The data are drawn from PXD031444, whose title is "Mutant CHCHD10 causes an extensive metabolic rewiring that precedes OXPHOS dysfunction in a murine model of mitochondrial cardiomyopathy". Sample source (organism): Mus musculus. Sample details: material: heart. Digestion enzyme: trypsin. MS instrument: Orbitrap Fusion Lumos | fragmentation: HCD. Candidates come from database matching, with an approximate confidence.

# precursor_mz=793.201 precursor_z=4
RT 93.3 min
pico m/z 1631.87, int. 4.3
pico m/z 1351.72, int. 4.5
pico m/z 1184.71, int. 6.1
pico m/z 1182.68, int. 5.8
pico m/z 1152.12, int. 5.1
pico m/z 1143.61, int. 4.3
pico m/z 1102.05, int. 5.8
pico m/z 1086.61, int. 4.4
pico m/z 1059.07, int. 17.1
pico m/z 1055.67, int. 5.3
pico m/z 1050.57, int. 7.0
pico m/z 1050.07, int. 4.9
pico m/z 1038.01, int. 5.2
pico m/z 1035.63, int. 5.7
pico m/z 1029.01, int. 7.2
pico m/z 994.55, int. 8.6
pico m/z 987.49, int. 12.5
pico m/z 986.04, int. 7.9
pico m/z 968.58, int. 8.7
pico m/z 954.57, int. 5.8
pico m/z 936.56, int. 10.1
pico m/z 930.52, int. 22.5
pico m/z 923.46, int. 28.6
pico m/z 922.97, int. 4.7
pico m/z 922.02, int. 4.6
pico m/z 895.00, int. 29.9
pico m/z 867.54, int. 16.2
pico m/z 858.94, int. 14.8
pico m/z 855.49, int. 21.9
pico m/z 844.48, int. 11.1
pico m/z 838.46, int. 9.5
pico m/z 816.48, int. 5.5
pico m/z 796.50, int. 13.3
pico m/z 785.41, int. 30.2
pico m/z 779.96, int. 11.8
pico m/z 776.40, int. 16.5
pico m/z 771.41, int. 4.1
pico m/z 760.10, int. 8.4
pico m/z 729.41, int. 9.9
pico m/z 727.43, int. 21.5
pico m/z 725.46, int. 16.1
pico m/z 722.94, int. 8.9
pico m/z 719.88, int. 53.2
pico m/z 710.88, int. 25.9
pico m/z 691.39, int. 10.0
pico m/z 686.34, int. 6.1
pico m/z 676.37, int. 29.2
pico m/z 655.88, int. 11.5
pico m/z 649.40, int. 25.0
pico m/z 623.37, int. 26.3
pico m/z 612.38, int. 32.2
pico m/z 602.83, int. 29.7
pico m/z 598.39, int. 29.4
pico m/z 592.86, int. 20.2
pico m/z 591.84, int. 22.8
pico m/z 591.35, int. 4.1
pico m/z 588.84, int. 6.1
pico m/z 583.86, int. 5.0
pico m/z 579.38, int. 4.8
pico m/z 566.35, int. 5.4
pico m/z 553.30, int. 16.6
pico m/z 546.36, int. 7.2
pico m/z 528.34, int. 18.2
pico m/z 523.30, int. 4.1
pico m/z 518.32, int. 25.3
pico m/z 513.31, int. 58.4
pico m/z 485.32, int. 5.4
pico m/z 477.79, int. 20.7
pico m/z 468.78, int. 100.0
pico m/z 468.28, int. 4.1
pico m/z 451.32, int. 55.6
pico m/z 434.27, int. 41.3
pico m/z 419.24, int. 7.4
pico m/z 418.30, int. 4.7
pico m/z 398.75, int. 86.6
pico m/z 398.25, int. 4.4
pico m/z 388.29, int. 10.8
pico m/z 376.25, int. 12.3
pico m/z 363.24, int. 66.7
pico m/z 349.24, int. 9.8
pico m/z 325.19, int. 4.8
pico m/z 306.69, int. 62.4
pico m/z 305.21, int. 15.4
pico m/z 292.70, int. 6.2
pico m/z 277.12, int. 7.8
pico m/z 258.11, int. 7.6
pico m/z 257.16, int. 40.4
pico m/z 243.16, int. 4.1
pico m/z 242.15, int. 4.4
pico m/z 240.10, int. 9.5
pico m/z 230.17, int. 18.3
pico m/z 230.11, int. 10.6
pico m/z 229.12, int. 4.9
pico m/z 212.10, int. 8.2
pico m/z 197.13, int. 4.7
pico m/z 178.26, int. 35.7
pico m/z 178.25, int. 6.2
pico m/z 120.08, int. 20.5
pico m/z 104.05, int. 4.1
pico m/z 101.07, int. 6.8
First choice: (tmtpro)-AHVLAASVEQATENFLEK(tmtpro)GDK(tmtpro)
Certainty: confident
Bond coverage: 20 of 20
Taxon: Mus musculus
Observed mass: 3168.775 Da
Residues the ladder does not order: none
What each peak is: 451.32 is y1, 566.35 is y2, 623.37 is y3, 1055.67 is y4, 528.34 is y4(2+), 1184.71 is y5, 592.86 is y5(2+), 649.40 is y6(2+), 722.94 is y7(2+), 779.96 is y8(2+), 844.48 is y9(2+), 895.00 is y10(2+), 930.52 is y11(2+), 994.55 is y12(2+), 1059.07 is y13(2+), 1152.12 is y15(2+), 376.25 is b1, 513.31 is b2, 257.16 is b2(2+), 612.38 is b3, 306.69 is b3(2+), 725.46 is b4, 363.24 is b4(2+), 796.50 is b5, 398.75 is b5(2+), 867.54 is b6, 434.27 is b6(2+), 954.57 is b7, 477.79 is b7(2+), 1182.68 is b9, 591.84 is b9(2+), 655.88 is b10(2+), 691.39 is b11(2+), 583.86 is y5-H2O(2+), 922.02 is y11-NH3(2+), 986.04 is y12-NH3(2+), 1050.07 is y13-H2O(2+), 1050.57 is y13-NH3(2+), 1143.61 is y15-NH3(2+), 936.56 is b7-H2O, 468.78 is b7-H2O(2+), 1035.63 is b8-H2O, 518.32 is b8-H2O(2+), 1351.72 is b20-NH3(2+), 485.32 is a2, 212.10 is AAS-H2O internal, 229.12 is VE internal, 230.11 is AAS internal, 240.10 is EQ-H2O internal, 258.11 is EQ internal, 101.07 is immonium Q, 120.08 is immonium F, 305.21 is tag ion